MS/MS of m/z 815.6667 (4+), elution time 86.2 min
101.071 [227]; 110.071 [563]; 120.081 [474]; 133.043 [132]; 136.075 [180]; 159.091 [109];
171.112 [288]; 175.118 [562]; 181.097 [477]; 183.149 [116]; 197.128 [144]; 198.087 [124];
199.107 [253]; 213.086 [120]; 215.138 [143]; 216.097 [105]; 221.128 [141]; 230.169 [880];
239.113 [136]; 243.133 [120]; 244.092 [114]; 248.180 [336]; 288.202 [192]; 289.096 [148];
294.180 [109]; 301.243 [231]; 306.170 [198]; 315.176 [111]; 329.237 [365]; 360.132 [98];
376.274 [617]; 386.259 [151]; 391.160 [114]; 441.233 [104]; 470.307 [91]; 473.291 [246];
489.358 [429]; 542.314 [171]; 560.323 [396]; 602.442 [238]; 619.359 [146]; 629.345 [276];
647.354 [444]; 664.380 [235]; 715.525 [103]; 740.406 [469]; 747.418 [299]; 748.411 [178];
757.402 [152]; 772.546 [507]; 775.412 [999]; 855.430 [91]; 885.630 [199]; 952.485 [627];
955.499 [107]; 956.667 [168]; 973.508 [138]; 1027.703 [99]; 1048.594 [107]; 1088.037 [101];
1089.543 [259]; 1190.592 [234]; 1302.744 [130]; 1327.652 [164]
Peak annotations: 175.118 [y1]; 740.406 [y6]; 855.430 [y7]; 952.485 [y8]; 1089.543 [y9]; 1190.592 [y10]; 1327.652 [y11]; 329.237 [b1]; 386.259 [b2]; 473.291 [b3]; 560.323 [b4]; 647.354 [b5]; 775.412 [b6]; 973.508 [b8]; 542.314 [b4-H2O]; 629.345 [b5-H2O]; 757.402 [b6-H2O]; 955.499 [b8-H2O]; 301.243 [a1]; 619.359 [a5]; 747.418 [a6]; 171.112 [internal PT-CO]; 181.097 [internal PT-H2O]; 197.128 [internal TL-H2O]; 198.087 [internal SQ-H2O]; 199.107 [internal PT]; 213.086 [internal PD]; 215.138 [internal TL]; 216.097 [internal SQ]; 239.113 [internal HT]; 243.133 [internal LE]; 244.092 [internal QD]; 391.160 [internal FQD]; 441.233 [internal PTLE]; 101.071 [immonium Q]; 110.071 [immonium H]; 120.081 [immonium F]; 136.075 [immonium Y]; 230.169 [intact tag]
Possible peptides:
1. [TMT6plex]-VGSSSQPTLETFQDLLHTHPDAFYLAR [99%]
Modified residues: a TMT 6/10/11-plex tag on the N-terminus; Chemical formula: C144[13C]4H224N37[15N]O45; Theoretical neutral mass: 3258.6512 Da; Precursor error: -4.1 ppm; Explained intensity: 69%; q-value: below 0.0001; Protein match: Microspherule protein 1 (Mcrs1, Q99L90); Species: Mus musculus; Observed mass: 3258.638 Da; Order not fixed by the main ion series: P7-T8, L9-L16, A22-A26

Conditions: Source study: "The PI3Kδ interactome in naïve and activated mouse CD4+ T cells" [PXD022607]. Taxonomy: Mus musculus. Sample details: material: CD4+ T cell blasts; extract: streptavidin affinity purification; mixed: p110δ-AviTag vs control pull-down, unstimulated vs TCR-stimulated. Enzyme used for proteolysis: trypsin. Acquisition details: instrument Q Exactive Plus, fragmentation HCD.